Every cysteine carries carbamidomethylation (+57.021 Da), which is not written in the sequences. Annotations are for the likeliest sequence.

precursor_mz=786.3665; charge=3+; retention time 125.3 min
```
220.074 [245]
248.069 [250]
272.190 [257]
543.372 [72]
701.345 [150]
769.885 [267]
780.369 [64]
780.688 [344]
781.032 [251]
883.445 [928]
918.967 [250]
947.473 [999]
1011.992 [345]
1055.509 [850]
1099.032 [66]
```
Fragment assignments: 220.074: a2; 248.069: b2; 272.190: y4^2; 543.372: y4; 701.345: y12^2; 769.885: y13^2; 780.369: precursor-H2O^3; 780.688: precursor-NH3^3; 883.445: y16^2; 918.967: y17^2; 947.473: y18^2; 1011.992: y19^2; 1055.509: y20^2; 1099.032: y21^2
Peptide matches: {"CSSEGAGGLHGLEEEGEDIRVR": "probable, 90%"}
Modifications: only the fixed ones
Molecular formula: C94H153N31O38S
Mass error: +2.7 ppm
Explained intensity: 95%
Cleavages seen: 9 of 21
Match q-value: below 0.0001
Protein's organism: Pseudomonas putida
Neutral mass: 2356.078 Da

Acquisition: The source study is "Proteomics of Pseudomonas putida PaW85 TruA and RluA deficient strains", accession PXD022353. Organism(s): Pseudomonas putida KT2440. Sample details: strain: PaW85 (KT2440 isogenic); material: whole cells; genotype: rluA deletion; medium: M9 glucose + casamino acids; time: mid-log phase. Proteins were digested with trypsin. Measurements were performed with LTQ Orbitrap XL as the instrument.